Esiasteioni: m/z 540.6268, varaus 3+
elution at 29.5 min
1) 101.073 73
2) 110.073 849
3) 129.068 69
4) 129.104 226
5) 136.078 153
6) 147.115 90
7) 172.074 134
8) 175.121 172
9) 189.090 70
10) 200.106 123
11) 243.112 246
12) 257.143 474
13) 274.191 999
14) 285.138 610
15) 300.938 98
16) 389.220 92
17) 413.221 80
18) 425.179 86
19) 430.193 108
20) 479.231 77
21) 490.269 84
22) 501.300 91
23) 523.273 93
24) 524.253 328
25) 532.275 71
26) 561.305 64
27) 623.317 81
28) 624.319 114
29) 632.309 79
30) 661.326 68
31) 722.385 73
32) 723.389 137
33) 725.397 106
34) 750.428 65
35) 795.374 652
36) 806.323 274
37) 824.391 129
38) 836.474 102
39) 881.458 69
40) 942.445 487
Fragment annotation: y1 +K (147.115), y3 +QN (389.220), y4 +T (490.269), y5 +A (561.305)
Sequences that fit:
- SKQILVDM[+15.9949]QATQNK | 0.90
PTMs: oxidation on M8; Mass error: +14.6 ppm; Matched intensity: 4%; Cleavages seen: 4 of 13; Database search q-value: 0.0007; Species: Carnobacterium maltaromaticum; Order not fixed by the main ion series: S1-Q9, Q12-N13

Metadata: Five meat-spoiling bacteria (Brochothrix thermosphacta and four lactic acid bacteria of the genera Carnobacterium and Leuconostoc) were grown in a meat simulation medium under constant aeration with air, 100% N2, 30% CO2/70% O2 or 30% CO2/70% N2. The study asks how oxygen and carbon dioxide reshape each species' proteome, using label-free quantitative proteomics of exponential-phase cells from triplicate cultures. Sample details: material: bacterial cells; medium: meat simulation medium; time: exponential growth phase. Proteins were cut into peptides with trypsin. Instrument = Q Exactive HF-X; fragmentation = HCD.